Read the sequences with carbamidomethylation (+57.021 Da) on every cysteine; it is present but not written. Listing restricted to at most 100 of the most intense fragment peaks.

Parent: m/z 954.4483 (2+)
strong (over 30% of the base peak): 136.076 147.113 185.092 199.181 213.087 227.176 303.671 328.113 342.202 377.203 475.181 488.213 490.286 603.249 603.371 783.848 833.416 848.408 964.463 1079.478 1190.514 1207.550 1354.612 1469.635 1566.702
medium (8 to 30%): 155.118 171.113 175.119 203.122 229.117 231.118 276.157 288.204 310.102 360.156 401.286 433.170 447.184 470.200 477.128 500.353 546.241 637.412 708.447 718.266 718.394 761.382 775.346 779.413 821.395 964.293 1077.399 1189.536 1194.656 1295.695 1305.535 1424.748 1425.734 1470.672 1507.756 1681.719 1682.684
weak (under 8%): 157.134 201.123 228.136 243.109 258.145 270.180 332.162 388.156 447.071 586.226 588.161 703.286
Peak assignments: y1 147.113 | int(DP-CO) 185.092 | a2 199.181 | int(LD-CO) 201.123 | int(DP) 213.087 | b2 227.176 | int(LD) 229.117 | y2-H2O 258.145 | y2 276.157 | int(DPD) 328.113 | b3 342.202 | int(PDF) 360.156 | y3 377.203 | int(DPDF) 475.181 | int(DMDD) 477.128 | int(PDFQ) 488.213 | y4 490.286 | y5 603.371 | y6 718.394 | y13-NH3++ 775.346 | y13++ 783.848 | y7 833.416 | y8 964.463 | y9 1079.478 | y10-H2O 1189.536 | b10 1190.514 | y10 1207.550 | b11 1305.535 | y11 1354.612 | y12 1469.635 | y13 1566.702 | y14 1681.719
Interpretation: LLDPDFQDMDDIITEK (very strong)
Mods: none
Precursor error: -2.6 ppm
Matched intensity: 64%
Cleavages seen: 14 of 15
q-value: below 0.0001
Source protein: Shikimate kinase (aroK, A0AAX1K5B1)
Residues: 19-34
Species: Streptococcus mutans
Measured neutral mass: 1906.882 Da
Order not shown by the fragments: none

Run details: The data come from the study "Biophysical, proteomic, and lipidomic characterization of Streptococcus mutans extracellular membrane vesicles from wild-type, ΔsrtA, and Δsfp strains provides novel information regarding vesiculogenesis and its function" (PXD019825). The analysed material came from Streptococcus mutans serotype C. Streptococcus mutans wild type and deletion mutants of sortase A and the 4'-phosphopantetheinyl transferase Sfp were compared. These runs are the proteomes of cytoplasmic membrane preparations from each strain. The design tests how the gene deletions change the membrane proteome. Sample details: material: cytoplasmic membrane; medium: Terleckyj defined medium; genotype: wild type. The enzyme used for digestion was trypsin. Measurements were performed with Q Exactive HF as the instrument.